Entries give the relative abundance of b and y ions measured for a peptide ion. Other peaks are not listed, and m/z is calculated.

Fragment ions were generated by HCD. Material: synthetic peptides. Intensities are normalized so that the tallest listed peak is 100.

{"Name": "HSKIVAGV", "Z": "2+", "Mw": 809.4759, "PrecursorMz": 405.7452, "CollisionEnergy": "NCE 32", "ms2": [[118.086, 60, "y(1)"], [175.108, 100, "y(2)"], [225.098, 44, "b(2)"], [233.642, 2, "b(4)++"], [246.145, 19, "y(3)"], [283.176, 7, "b(5)++"], [318.695, 10, "b(6)++"], [345.213, 4, "y(4)"], [347.206, 8, "b(7)++"], [353.193, 27, "b(3)"], [466.277, 35, "b(4)"], [565.346, 32, "b(5)"], [586.392, 4, "y(6)"], [636.383, 19, "b(6)"], [673.424, 17, "y(7)"], [693.404, 13, "b(7)"]]}

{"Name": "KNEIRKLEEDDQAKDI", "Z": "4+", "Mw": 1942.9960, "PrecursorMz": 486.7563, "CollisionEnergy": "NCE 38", "ms2": [[132.102, 67, "y(1)"], [243.145, 13, "b(2)"], [247.129, 47, "y(2)"], [321.190, 13, "b(5)++"], [372.188, 20, "b(3)"], [375.224, 100, "y(3)"], [441.780, 13, "b(7)++"], [446.261, 93, "y(4)"], [457.569, 20, "b(11)+++"], [500.255, 7, "b(12)+++"], [506.301, 33, "b(8)++"], [570.822, 53, "b(9)++"], [574.320, 13, "y(5)"], [628.336, 40, "b(10)++"], [641.373, 27, "b(5)"], [685.849, 67, "b(11)++"], [689.346, 13, "y(6)"], [769.468, 27, "b(6)"], [785.397, 7, "b(13)++"]]}

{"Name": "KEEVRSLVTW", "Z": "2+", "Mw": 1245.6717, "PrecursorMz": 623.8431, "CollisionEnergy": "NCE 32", "ms2": [[205.097, 68, "y(1)"], [258.145, 6, "b(2)"], [306.145, 100, "y(2)"], [365.198, 2, "b(6)++"], [387.187, 5, "b(3)"], [405.213, 2, "y(3)"], [421.740, 19, "b(7)++"], [471.274, 31, "b(8)++"], [486.256, 1, "b(4)"], [521.798, 35, "b(9)++"], [642.357, 7, "b(5)"], [729.389, 3, "b(6)"], [761.430, 9, "y(6)"], [842.473, 30, "b(7)"], [860.499, 20, "y(7)"], [941.541, 82, "b(8)"], [989.541, 48, "y(8)"], [1042.589, 29, "b(9)"], [1118.584, 61, "y(9)"]]}

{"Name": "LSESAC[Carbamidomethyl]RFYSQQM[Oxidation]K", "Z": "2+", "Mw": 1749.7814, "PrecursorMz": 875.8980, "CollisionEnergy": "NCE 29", "ms2": [[147.113, 17, "y(1)"], [201.123, 17, "b(2)"], [294.148, 67, "y(2)"], [422.207, 17, "y(3)"], [550.265, 8, "y(4)"], [637.297, 50, "y(5)"], [711.319, 42, "y(11)++"], [729.328, 33, "b(12)++"], [775.840, 42, "y(12)++"], [800.361, 8, "y(6)"], [804.367, 33, "b(7)"], [819.356, 25, "y(13)++"], [951.435, 17, "b(8)"], [1114.499, 83, "b(9)"], [1201.531, 42, "b(10)"], [1329.589, 100, "b(11)"], [1457.648, 67, "b(12)"]]}

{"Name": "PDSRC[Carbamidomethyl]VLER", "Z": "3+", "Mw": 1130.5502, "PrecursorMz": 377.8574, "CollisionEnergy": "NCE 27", "ms2": [[175.119, 8, "y(1)"], [213.087, 3, "b(2)"], [304.162, 3, "y(2)"], [308.629, 2, "b(5)++"], [358.163, 2, "b(6)++"], [416.727, 1, "y(6)++"], [417.246, 7, "y(3)"], [460.243, 59, "y(7)++"], [516.314, 2, "y(4)"], [517.756, 100, "y(8)++"], [676.345, 2, "y(5)"]]}

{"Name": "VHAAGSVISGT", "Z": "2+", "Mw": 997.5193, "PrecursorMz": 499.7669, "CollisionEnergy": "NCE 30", "ms2": [[120.066, 100, "y(1)"], [177.087, 17, "y(2)"], [237.135, 30, "b(2)"], [264.119, 10, "y(3)"], [308.172, 11, "b(3)"], [379.209, 6, "b(4)"], [411.727, 5, "b(9)++"], [436.230, 8, "b(5)"], [523.262, 19, "b(6)"], [622.331, 58, "b(7)"], [735.415, 42, "b(8)"], [822.447, 13, "b(9)"], [879.468, 5, "b(10)"]]}

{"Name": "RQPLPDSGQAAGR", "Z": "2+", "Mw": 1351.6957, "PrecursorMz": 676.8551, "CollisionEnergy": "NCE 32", "ms2": [[175.119, 15, "y(1)"], [232.140, 3, "y(2)"], [285.167, 22, "b(2)"], [303.178, 3, "y(3)"], [374.215, 2, "y(4)"], [426.222, 2, "b(8)++"], [429.707, 7, "y(9)++"], [490.251, 5, "b(9)++"], [495.304, 20, "b(4)"], [525.770, 7, "b(10)++"], [559.295, 3, "y(6)"], [561.289, 3, "b(11)++"], [589.799, 7, "b(12)++"], [646.327, 100, "y(7)"], [707.383, 81, "b(6)"], [761.354, 2, "y(8)"], [794.416, 3, "b(7)"], [851.437, 3, "b(8)"], [858.406, 18, "y(9)"], [971.490, 2, "y(10)"], [979.496, 8, "b(9)"], [1050.533, 7, "b(10)"], [1068.543, 40, "y(11)"], [1121.570, 5, "b(11)"], [1178.591, 11, "b(12)"], [1196.602, 20, "y(12)"]]}